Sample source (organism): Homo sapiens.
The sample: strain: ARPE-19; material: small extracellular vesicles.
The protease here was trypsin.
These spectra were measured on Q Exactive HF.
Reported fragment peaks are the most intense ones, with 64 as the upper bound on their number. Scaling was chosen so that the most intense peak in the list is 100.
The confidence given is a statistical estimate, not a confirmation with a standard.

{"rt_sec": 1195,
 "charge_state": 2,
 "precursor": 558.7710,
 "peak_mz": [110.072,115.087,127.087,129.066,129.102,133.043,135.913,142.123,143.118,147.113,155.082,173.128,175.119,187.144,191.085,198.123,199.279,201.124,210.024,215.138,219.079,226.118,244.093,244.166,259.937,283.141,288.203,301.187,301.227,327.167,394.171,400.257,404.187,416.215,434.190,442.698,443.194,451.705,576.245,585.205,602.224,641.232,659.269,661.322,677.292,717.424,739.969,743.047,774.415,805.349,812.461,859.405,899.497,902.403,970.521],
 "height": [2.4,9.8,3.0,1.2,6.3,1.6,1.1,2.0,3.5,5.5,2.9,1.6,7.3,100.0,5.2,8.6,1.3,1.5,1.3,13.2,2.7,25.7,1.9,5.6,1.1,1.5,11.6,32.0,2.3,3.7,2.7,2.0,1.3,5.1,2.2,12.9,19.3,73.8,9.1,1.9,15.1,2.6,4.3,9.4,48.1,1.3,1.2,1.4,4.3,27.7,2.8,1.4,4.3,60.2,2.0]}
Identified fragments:
| m/z | ion |
|---|---|
| 187.144 | a2 |
| 451.705 | y8^2+ |
| 902.403 | y8 |
| 677.292 | y6 |
| 301.187 | y3 |
| 805.349 | y7 |
| 226.118 | int(PQ) |
| 443.194 | y8-NH3^2+ |
| 602.224 | int(PQTC(cam)D) |
| 215.138 | b2 |
| 442.698 | y8-H2O^2+ |
| 576.245 | y5 |
| 198.123 | int(PQ-CO) |
| 129.102 | y1-H2O |
| 244.166 | y2 |
| 147.113 | y1 |
| 416.215 | y4 |
| 327.167 | int(PQT) |
| 127.087 | int(GP-CO) |
| 155.082 | int(GP) |
| 394.171 | y7-H2O^2+ |
| 133.043 | immonium C(cam) |
Sequence: TLPQTC(cam)DGPK
Reliability: 99%
Next best: none found
Modified residues: carbamidomethylation on C6 | Elemental formula: C46H77N13O17S | Bonds covered: 8 of 9 | Organism: Bos taurus | Precursor neutral mass: 1115.527 Da | Termini: one end was not made by the enzyme | Residues the ladder does not order: T1-L2